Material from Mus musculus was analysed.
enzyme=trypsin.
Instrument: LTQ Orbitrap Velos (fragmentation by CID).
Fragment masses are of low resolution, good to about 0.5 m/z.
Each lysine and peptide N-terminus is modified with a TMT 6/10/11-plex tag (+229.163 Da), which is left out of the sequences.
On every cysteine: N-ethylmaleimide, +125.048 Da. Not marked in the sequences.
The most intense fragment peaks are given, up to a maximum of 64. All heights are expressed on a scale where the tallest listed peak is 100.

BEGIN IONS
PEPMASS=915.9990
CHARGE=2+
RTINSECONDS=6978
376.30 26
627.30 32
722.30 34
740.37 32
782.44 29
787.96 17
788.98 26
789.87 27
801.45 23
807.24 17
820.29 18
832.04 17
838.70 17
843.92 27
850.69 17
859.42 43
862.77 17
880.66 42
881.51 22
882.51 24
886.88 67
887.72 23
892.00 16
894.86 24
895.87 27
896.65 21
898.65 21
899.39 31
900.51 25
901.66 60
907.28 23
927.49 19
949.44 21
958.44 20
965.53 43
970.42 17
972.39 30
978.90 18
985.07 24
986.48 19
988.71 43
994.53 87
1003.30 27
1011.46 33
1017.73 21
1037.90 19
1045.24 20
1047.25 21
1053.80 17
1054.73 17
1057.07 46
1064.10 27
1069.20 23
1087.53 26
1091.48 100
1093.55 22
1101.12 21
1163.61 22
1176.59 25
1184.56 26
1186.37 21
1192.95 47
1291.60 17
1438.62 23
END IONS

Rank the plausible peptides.
YFSLPFCVGSK
Est. probability: 0.95

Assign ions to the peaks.
y1+ 376.30 | b3+ 627.30 | b4-H2O+ 722.30 | b4+ 740.37 | y6+ 994.53 | y7+ 1091.48 | a7+ 1184.56 | y9+ 1291.60 | y10+ or b10-NH3+ 1438.62